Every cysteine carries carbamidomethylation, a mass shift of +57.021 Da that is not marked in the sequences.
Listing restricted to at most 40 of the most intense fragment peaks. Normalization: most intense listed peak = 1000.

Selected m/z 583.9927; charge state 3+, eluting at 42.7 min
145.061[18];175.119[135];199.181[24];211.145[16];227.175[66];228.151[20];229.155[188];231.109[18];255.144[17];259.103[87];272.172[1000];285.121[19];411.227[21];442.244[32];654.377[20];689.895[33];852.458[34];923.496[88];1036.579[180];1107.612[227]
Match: GSNLALAPVVDVARDPR
Reliability: fairly confident
Formula: C75H128N24O24
Calculated mass: 1748.9533 Da
Precursor mass error: +1.7 ppm
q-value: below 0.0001
Taxon: Caulobacter vibrioides
Precursor neutral mass: 1748.956 Da
Order not shown by the fragments: G1-S2, L6-D15
Fragment annotation:
175.119 → y1
272.172 → y2
654.377 → y12++
689.895 → y13++
145.061 → b2
259.103 → b3
255.144 → y2-NH3
231.109 → a3
411.227 → internal PVVD
442.244 → internal DVAR

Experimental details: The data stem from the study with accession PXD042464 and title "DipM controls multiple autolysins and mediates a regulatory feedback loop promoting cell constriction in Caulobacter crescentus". The specimen is from Caulobacter vibrioides. Recorded for this sample: strain: NA1000 derivative; material: cells; extract: anti-FLAG co-immunoprecipitation after formaldehyde crosslinking. Proteins were cut into peptides with trypsin. Tandem mass spectra were obtained on Q Exactive Plus by means of HCD fragmentation.